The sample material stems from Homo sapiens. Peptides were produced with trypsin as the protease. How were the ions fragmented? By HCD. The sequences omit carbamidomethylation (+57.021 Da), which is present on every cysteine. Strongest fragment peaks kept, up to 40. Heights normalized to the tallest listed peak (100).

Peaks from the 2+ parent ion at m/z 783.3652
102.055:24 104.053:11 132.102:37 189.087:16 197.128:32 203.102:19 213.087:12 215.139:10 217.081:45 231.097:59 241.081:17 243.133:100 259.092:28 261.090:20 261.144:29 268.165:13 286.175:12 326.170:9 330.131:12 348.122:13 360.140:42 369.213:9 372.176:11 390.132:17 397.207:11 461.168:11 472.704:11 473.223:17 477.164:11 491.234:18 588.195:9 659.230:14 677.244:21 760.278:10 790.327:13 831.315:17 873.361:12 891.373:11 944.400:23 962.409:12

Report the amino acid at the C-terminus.
Leucine or isoleucine [L/I].

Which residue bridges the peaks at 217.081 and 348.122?
Measured gap 131.041 versus residue mass 131.040: a match to methionine (M).

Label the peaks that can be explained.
[(102.055, "imm. E"), (104.053, "imm. M"), (132.102, "y1"), (189.087, "a2"), (197.128, "int(LT-H2O)"), (203.102, "int(TE-CO)"), (213.087, "int(TE-H2O)"), (215.139, "int(LT)"), (217.081, "b2"), (231.097, "int(TE)"), (241.081, "int(EE-H2O)"), (243.133, "y2-H2O"), (259.092, "int(EE)"), (261.090, "int(EM)"), (261.144, "y2"), (268.165, "int(ALT-H2O)"), (286.175, "int(ALT)"), (330.131, "int(EEA)"), (348.122, "b3"), (360.140, "int(TEE)"), (372.176, "y3-H2O"), (390.132, "int(EME)"), (461.168, "int(MEEA)"), (473.223, "y4-H2O"), (477.164, "b4"), (491.234, "y4"), (588.195, "b5-H2O"), (659.230, "b6-H2O"), (677.244, "b6"), (790.327, "b7"), (873.361, "b8-H2O"), (891.373, "b8"), (944.400, "b9-H2O"), (962.409, "b9")]

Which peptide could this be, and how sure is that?
SEMEEALTAITEEL, secure, 99%

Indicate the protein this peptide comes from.
Neurofilament medium polypeptide (NEFM, P07197), residues 467 to 480.